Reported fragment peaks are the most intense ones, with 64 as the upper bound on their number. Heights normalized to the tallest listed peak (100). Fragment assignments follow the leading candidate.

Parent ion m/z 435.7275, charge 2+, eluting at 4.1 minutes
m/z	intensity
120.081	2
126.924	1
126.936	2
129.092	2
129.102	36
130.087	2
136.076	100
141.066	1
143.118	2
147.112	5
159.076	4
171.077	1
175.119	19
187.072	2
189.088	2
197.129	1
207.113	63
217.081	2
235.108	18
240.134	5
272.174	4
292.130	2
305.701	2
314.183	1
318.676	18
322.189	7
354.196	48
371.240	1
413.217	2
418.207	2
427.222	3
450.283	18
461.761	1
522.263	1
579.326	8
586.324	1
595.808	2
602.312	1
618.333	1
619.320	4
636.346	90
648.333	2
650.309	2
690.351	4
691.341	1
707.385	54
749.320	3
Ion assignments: 136.076 is Imm-Y, 636.346 is y5, 207.113 is a2, 707.385 is y6, 354.196 is y6^2, 175.119 is y1, 318.676 is y5^2, 450.283 is y3, 235.108 is b2, 579.326 is y4, 322.189 is y2, 690.351 is y6-17, 619.320 is y5-17, 159.076 is int(GE-28), 187.072 is int(GE), 120.081 is Imm-F, 292.130 is b3, 618.333 is y5-18
Sequence: YAGEKFR
Probability correct: 99%
Calculated monoisotopic mass: 869.4396 Da
Bond coverage: 6 of 6
Precursor neutral mass: 869.440 Da

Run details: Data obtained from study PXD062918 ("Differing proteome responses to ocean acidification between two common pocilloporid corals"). The origin of the sample is Stylophora pistillata. The study asks how two pocilloporid corals, Stylophora pistillata and Pocillopora damicornis, adjust their proteomes to ocean acidification. Colonies were kept for about two months in seawater at control (~480 ppm), moderate (~940 ppm) or high (~2800 ppm) pCO2, and whole-body tissue was analysed by label-free quantitative proteomics with three or more replicates per species and treatment. Tissue lysed in 5% SDS buffer with grinding and sonication, reduced (DTT), alkylated (IAA), ethanol-precipitated, digested with trypsin, C18 SPE desalted; label-free LC-MS/MS on Q Exactive HF (P. damicornis) and Orbitrap Fusion Lumos. The peptides result from digestion with trypsin. The method of fragmentation was HCD.